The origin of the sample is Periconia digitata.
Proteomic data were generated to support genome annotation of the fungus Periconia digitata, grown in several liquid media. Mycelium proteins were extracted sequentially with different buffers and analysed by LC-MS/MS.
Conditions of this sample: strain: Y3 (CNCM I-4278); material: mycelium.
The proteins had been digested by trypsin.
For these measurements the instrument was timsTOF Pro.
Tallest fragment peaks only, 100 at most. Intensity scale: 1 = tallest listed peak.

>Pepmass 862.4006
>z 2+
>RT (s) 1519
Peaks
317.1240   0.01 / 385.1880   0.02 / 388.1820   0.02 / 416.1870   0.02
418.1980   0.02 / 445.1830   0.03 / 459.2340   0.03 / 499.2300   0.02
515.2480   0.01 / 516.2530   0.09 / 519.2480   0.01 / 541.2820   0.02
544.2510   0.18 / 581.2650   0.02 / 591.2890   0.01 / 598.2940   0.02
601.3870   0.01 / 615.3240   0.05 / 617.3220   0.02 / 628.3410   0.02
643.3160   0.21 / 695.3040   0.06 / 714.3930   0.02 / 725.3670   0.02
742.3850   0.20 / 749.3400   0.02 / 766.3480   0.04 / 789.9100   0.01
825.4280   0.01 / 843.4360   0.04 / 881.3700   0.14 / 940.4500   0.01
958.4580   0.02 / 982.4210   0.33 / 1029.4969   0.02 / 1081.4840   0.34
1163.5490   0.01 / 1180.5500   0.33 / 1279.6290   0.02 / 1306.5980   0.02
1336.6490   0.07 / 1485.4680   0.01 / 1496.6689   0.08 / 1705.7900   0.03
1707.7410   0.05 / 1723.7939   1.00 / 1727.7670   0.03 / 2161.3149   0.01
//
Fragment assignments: {"317.1240": "int. C(+57.02)GV", "418.1980": "y3", "445.1830": "b5", "516.2530": "a6", "544.2510": "b6", "581.2650": "y4", "615.3240": "a7", "643.3160": "b7", "695.3040": "y5", "714.3930": "a8", "742.3850": "b8", "766.3480": "y6", "825.4280": "b9-18", "843.4360": "b9", "881.3700": "y7", "940.4500": "b10-18", "958.4580": "b10", "982.4210": "y8", "1029.4969": "b11", "1081.4840": "y9", "1180.5500": "y10", "1279.6290": "y11", "1306.5980": "b13", "1336.6490": "y12", "1496.6689": "y13", "1723.7939": "p"}
Rank 1: GGIC(+57.02)GVVVTDANYNER, confident, 99%
Mods: carbamidomethylation on C4 | Molecular formula: C71H114N22O26S | Calculated mass: 1722.7995 Da | Mass error: -7.5 ppm | Matched intensity: 89% | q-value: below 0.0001 | Source protein: Uncharacterized protein (PDIGIT_LOCUS13697, A0A9W4XQG9) | Protein positions: 79-94 | Protein's organism: Periconia digitata | Precursor neutral mass: 1722.787 Da